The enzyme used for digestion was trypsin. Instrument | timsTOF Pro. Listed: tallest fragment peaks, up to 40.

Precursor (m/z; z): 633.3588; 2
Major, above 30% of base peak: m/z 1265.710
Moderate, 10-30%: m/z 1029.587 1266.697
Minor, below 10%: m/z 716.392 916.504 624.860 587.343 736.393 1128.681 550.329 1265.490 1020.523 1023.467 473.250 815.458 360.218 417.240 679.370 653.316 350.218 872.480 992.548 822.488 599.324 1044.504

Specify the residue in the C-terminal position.
K, lysine.

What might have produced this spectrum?
HVITVEGIGNVK
ID confidence: 0.99

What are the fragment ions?
  350.218 b(3)
  360.218 y(3)
  417.240 y(4)
  550.329 b(5)
  587.343 y(6)
  624.860 parent-NH3^2
  679.370 b(6)
  716.392 y(7)
  736.393 b(7)
  815.458 y(8)
  916.504 y(9)
  992.548 a(10)
  1020.523 b(10)
  1029.587 y(10)
  1128.681 y(11)
  1265.710 parent

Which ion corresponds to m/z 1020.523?
For m/z 1020.523, the assignment is b(10): the first 10 residues (HVITVEGIGN), charge 1+.

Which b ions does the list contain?
b3, b5, b6, b7 and b10.

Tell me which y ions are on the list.
y3, y4, y6, y7, y8, y9, y10 and y11.

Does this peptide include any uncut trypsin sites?
No missed cleavages.